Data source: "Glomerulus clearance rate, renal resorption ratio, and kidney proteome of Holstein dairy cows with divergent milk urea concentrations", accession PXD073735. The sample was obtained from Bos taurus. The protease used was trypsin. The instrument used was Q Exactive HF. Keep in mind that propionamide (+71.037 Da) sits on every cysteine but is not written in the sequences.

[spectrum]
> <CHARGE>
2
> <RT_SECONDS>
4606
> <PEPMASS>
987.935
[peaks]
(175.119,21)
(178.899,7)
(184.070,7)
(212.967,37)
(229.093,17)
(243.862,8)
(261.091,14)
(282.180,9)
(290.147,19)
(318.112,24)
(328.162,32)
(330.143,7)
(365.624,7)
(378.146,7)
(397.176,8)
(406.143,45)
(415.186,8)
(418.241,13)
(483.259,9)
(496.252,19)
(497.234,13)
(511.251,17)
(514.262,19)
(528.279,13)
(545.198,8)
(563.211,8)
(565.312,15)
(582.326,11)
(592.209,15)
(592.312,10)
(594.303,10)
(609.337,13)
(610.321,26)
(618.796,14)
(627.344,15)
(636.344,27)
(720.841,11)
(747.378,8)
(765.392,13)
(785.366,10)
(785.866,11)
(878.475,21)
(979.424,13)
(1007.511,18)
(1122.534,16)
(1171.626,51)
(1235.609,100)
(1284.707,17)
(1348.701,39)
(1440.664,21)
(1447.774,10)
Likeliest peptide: (pyro)-QYMEGFNDELEAFKDR
Chance of being right: 99%
PTMs: cyclisation to pyroglutamate on the N-terminus; Calculated monoisotopic mass: 1973.8465 Da; Explained intensity: 38%; Backbone bonds with an ion: 13 of 15; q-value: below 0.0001; Species: Bos taurus; Observed mass: 1973.855 Da; Stretches of unproven order: Q1-M3
Peak annotations: 406.14 [b3], 636.34 [y5], 318.11 [int(MEG)], 1440.66 [y12], 175.12 [y1], 878.48 [y7], 290.15 [y2], 1007.51 [y8], 1122.53 [y9], 565.31 [y4], 592.21 [b5], 618.80 [y10++], 418.24 [y3], 765.39 [y6], 979.42 [precursor-NH3++], 785.87 [y13++ M+1], 720.84 [y12++], 785.37 [y13++], 747.38 [y6-H2O], 378.15 [a3]
Probably mixed in: ISVNNVLPVFDNLM(ox)QQK [z=2] - 528.28 [b5], 627.34 [b6], 1235.61 [y10], 1348.70 [y11]